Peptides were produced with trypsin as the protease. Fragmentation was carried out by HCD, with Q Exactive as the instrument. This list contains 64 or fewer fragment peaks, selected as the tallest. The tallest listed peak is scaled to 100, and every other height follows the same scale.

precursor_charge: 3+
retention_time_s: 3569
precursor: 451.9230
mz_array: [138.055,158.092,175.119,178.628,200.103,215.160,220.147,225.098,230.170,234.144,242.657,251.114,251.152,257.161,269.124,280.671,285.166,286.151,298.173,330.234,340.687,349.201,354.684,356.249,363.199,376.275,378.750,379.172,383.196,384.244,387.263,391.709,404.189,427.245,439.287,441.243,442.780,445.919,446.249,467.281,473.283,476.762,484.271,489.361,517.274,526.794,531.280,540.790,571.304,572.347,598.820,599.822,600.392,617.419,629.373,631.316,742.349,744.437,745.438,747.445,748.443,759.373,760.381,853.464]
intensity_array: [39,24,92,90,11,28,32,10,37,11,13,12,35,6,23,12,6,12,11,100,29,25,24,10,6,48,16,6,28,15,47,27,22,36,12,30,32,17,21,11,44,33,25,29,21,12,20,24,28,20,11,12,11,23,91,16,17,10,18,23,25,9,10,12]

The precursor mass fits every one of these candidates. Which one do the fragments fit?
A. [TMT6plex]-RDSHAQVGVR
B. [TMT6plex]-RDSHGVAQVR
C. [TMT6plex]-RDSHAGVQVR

Option B: [TMT6plex]-RDSHGVAQVR.

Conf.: 99%
Fragment assignments:
158.092,y1-NH3+
175.119,y1+
230.170,cleaved tag
251.152,b2++
257.161,y2-NH3+
354.684,b4-NH3++
363.199,b4++
383.196,b5-NH3++
391.709,b5++
441.243,b6++
445.919,prec-H2O+++
446.249,prec-NH3+++
473.283,y4+
476.762,b7++
484.271,b2-NH3+
540.790,b8++
571.304,b3-NH3+
572.347,y5+
629.373,y6+
853.464,y8+